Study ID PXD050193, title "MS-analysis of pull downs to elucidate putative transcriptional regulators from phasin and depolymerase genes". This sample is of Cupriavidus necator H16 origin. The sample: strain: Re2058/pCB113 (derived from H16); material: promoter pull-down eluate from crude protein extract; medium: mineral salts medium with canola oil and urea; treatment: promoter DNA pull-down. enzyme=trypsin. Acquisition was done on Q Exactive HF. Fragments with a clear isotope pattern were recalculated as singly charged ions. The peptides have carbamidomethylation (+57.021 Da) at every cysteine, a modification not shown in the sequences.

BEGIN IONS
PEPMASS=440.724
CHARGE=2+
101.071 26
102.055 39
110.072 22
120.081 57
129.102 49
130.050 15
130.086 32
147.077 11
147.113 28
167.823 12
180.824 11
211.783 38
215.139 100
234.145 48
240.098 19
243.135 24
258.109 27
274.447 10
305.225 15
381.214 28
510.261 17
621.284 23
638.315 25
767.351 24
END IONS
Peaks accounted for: 101.071: immonium Q; 102.055: immonium E; 120.081: immonium F; 129.102: y1-H2O; 130.086: y1-NH3; 147.113: y1; 215.139: a2; 234.145: y2; 240.098: int(EQ-H2O); 243.135: b2; 258.109: int(EQ); 381.214: y3; 510.261: y4; 621.284: y5-NH3; 638.315: y5; 767.351: y6
Sequence: LEQEFSK
Confidence in the match: almost certain, 99%
Alternative assignments: none
Elemental formula: C39H61N9O14
Calculated monoisotopic mass: 879.4338 Da
Bonds covered: 6 of 6
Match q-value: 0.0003
Protein: Hypothetical outer membrane protein (H16_A2046, Q0KA25)
Species: Cupriavidus necator
Precursor neutral mass: 879.433 Da
Stretches of unproven order: none